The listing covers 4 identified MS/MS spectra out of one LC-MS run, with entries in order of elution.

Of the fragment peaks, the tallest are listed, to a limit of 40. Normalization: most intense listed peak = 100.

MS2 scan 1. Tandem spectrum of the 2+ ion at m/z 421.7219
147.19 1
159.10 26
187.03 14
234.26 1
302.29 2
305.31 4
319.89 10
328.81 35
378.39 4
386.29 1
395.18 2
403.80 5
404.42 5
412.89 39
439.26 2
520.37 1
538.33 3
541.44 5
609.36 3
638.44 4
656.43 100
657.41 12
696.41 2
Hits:
1) SVN[+0.9840]HVASK (99%)
Modifications: deamidation on N3; Chemical formula: C35H59N11O13; Bond coverage: 7 of 7; Organism: Bacteroides thetaiotaomicron; Measured neutral mass: 841.429 Da
Annotation: y1 = 147.19 | y2 = 234.26 | y3 = 305.31 | y4 = 404.42 | y5 = 541.44 | y6 = 656.43 | y6^2+ = 328.81 | y7^2+ = 378.39 | b2 = 187.03 | b3 = 302.29 | b4 = 439.26 | b5 = 538.33 | b6 = 609.36 | b7 = 696.41 | y4-H2O = 386.29 | y6-H2O = 638.44 | y6-H2O^2+ = 319.89 | b5-H2O = 520.37 | a2 = 159.10 | precursor-H2O^2+ = 412.89 | y6 13C = 657.41

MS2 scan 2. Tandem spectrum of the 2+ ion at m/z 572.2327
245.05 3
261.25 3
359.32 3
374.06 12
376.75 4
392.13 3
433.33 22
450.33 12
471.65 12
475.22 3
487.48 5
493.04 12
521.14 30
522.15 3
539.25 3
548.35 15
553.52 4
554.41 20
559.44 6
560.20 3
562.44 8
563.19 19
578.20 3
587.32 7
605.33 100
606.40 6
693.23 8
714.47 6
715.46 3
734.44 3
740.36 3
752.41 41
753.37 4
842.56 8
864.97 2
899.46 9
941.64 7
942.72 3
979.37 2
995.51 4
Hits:
1) EDFFGDN[+0.9840]GGGK (95%)
Modifications: deamidation on N7; Chemical formula: C49H66N12O20; Bond coverage: 6 of 10; Organism: Bacteroides thetaiotaomicron; Measured neutral mass: 1142.451 Da
Annotation: y3 = 261.25 | y5 = 433.33 | y6 = 548.35 | y7 = 605.33 | y8 = 752.41 | y8^2+ = 376.75 | y9 = 899.46 | y9^2+ = 450.33 | b2 = 245.05 | b3 = 392.13 | b4 = 539.25 | y7-H2O = 587.32 | y8-H2O = 734.44 | b3-H2O = 374.06 | b4-H2O = 521.14 | b10-H2O = 979.37 | precursor-H2O^2+ = 563.19 | b4-H2O 13C = 522.15 | y7 13C = 606.40 | y8 13C = 753.37

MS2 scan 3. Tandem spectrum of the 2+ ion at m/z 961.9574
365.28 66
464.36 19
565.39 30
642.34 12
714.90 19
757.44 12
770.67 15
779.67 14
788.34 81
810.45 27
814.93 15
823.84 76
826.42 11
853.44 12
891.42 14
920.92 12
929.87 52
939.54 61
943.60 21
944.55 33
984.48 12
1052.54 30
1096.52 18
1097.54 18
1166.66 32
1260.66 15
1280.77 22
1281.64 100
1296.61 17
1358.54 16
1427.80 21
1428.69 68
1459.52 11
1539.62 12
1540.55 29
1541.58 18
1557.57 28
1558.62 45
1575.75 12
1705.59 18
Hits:
1) YLAFM[+15.9949]N[+0.9840]NIENMTVFAK (95%)
Modifications: oxidation on M5 and deamidation on N6; Chemical formula: C87H131N19O26S2; Bond coverage: 11 of 15; Organism: Bacteroides thetaiotaomicron; Measured neutral mass: 1921.900 Da
Annotation: y3 = 365.28 | y4 = 464.36 | y5 = 565.39 | y7 = 810.45 | y8 = 939.54 | y9 = 1052.54 | y10 = 1166.66 | y11 = 1281.64 | y12 = 1428.69 | y12^2+ = 714.90 | y13 = 1575.75 | y13^2+ = 788.34 | y14^2+ = 823.84 | b5 = 642.34 | b6 = 757.44 | b8 = 984.48 | b11 = 1358.54 | b12 = 1459.52 | b13 = 1558.62 | y14-H2O^2+ = 814.93 | b7-H2O = 853.44 | b9-NH3 = 1096.52

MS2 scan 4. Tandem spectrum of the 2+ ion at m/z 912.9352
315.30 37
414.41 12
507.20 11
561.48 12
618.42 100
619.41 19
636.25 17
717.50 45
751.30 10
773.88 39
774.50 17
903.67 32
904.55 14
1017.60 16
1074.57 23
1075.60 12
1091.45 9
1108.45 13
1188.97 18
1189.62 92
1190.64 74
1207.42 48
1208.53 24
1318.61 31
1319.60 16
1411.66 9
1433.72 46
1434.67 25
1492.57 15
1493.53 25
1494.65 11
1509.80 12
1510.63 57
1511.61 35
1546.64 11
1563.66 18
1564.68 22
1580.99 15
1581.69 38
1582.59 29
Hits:
1) FMIDEN[+0.9840]GNWVGFVAPK (98%)
Modifications: deamidation on N6; Chemical formula: C85H121N19O24S; Bond coverage: 12 of 15; Measured neutral mass: 1823.856 Da
Annotation: y3 = 315.30 | y4 = 414.41 | y5 = 561.48 | y6 = 618.42 | y9 = 1017.60 | y10 = 1074.57 | y11 = 1189.62 | y12 = 1318.61 | y13 = 1433.72 | y14 = 1546.64 | y14^2+ = 773.88 | b4 = 507.20 | b5 = 636.25 | b6 = 751.30 | b9 = 1108.45 | b10 = 1207.42 | b12 = 1411.66 | b13 = 1510.63 | b14 = 1581.69 | b9-NH3 = 1091.45 | b13-H2O = 1492.57 | b14-H2O = 1563.66 | b14-NH3 = 1564.68 | y7 or y13^2+ = 717.50 | y6 13C = 619.41 | y10 13C = 1075.60 | y11 13C = 1190.64 | b10 13C = 1208.53 | y12 13C = 1319.60 | y13 13C = 1434.67 | b13 13C = 1511.61 | b14 13C = 1582.59

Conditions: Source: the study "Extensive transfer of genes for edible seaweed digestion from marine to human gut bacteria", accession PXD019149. Sample origin: Bacteroides thetaiotaomicron. Bacteroides thetaiotaomicron strain 3731 was grown on seaweed-derived carrageenan or galactose as the sole carbon source, in triplicate. Soluble, secreted and membrane proteomes were enriched and analysed by LC-MS/MS to find proteins used in seaweed polysaccharide degradation. Conditions of this sample: strain: 3731. Cleaved with trypsin. Fragment spectra were generated by CID and measured on LTQ Orbitrap Classic. Fragment m/z values are accurate only to about 0.5.